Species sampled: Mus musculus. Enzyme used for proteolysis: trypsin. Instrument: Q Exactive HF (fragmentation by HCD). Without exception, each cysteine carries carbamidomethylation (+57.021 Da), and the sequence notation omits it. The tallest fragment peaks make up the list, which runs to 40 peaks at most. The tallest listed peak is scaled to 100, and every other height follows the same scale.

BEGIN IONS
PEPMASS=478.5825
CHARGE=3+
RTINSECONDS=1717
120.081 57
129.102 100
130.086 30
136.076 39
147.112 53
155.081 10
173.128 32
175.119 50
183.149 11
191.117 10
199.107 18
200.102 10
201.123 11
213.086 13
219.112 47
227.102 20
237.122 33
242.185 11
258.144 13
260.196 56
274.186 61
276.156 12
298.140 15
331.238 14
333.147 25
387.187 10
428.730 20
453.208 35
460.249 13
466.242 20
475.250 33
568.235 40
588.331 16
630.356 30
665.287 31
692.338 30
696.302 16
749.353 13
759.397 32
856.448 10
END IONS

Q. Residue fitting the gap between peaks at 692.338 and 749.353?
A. The gap comes to 57.015. The residue that fits is glycine (G), residue mass 57.021.

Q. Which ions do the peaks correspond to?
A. 147.112 y1, 276.156 y2, 475.250 y4, 588.331 y5, 466.242 b5, 692.338 b7, 749.353 b8, 129.102 y1-H2O, 130.086 y1-NH3, 258.144 y2-H2O, 387.187 y3-NH3

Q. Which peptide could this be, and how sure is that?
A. {"GGIHTPEGPIAQEK": "99%"}

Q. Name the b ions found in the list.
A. b5, b7 and b8.

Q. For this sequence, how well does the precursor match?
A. Theoretical m/z 478.5843; mass error -3.7 ppm.

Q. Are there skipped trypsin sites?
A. Count: 0.